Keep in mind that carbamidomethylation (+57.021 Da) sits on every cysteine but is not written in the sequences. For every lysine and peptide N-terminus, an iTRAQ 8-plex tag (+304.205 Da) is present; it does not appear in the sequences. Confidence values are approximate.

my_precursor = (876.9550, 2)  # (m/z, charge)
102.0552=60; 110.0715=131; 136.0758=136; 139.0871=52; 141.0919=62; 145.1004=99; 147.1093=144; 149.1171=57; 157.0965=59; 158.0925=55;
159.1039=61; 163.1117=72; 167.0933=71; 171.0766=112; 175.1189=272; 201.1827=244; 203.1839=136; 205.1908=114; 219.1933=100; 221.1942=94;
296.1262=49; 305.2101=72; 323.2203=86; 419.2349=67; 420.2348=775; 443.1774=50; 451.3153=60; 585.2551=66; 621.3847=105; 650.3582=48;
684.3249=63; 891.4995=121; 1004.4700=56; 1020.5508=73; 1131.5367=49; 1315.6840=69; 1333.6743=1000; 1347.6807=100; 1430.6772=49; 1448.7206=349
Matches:
- DPSEEAAVLQYAR (confidence 99%)
Formula: C69[13C]7H121N20[15N]O26 | Mass error: -2.4 ppm | Share of listed intensity explained: 51% | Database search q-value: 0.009 | Precursor neutral mass: 1751.895 Da | Residues the ladder does not order: P2-E4, L9-A12
Peak annotations: 175.1189 (y(1)); 650.3582 (y(5)); 891.4995 (y(8)); 1020.5508 (y(9)); 1333.6743 (y(12)); 420.2348 (b(1)); 1004.4700 (b(7)); 158.0925 (y(1)-NH3); 1315.6840 (y(12)-H2O); 443.1774 (int PSEE); 102.0552 (Imm-E); 136.0758 (Imm-Y); 305.2101 (tag ion)

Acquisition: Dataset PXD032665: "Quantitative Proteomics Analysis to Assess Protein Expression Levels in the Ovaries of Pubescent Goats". The analysed material came from Capra hircus. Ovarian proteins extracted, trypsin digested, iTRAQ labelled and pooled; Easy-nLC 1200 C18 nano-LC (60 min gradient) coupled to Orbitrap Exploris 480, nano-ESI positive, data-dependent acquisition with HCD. Recorded for this sample: strain: Anhui white goat; material: ovary; itraq mix: prepubertal and pubertal ovaries. The sample was digested using trypsin.